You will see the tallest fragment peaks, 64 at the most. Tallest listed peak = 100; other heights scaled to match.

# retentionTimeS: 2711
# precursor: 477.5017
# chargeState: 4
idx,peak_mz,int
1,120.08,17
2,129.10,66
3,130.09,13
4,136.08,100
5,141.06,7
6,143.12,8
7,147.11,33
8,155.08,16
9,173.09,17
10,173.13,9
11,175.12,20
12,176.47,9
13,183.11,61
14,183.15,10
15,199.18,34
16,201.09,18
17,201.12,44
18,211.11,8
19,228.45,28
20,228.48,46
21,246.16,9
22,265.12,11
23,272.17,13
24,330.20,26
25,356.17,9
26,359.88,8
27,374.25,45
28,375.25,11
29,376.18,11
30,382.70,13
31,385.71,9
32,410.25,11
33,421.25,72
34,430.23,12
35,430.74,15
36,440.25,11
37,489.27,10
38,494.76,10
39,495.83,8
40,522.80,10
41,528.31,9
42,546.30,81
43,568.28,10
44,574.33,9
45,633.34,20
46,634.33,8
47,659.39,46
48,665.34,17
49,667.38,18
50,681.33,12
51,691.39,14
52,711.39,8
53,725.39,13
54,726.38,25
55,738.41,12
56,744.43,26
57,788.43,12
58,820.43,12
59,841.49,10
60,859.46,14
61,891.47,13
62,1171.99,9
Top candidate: EVSGIKAAYEAELGDARK (prob. 0.99)
Molecular formula: C82H135N23O29; Bonds covered: 9 of 17; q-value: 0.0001; Protein: Prelamin-A/C (LMNA, P02545); Position in protein: 73-90; Organism: Homo sapiens
Ions assigned: y1-18 = 129.10, y1-17 = 130.09, imm Y = 136.08, y1 = 147.11, a2 = 201.12, b2-18 = 211.11, y6^2+ = 330.20, y3 = 374.25, y7-18^2+ = 385.71, y8^2+ = 430.23, y4 = 489.27, y9^2+ = 494.76, y5 = 546.30, y6 = 659.39, b7-18 = 667.38, y13^2+ = 711.39, b8-18 = 738.41, y7 = 788.43, y8 = 859.46

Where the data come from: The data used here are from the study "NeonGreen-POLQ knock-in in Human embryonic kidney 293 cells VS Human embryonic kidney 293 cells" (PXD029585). The sample was prepared from Homo sapiens. Recorded for this sample: strain: HEK-293T; material: nuclear extract; extract: mNeonGreen-Trap immunoprecipitation. Proteins were subjected to digestion with trypsin. Instrument = Orbitrap Exploris 480; fragmentation = HCD.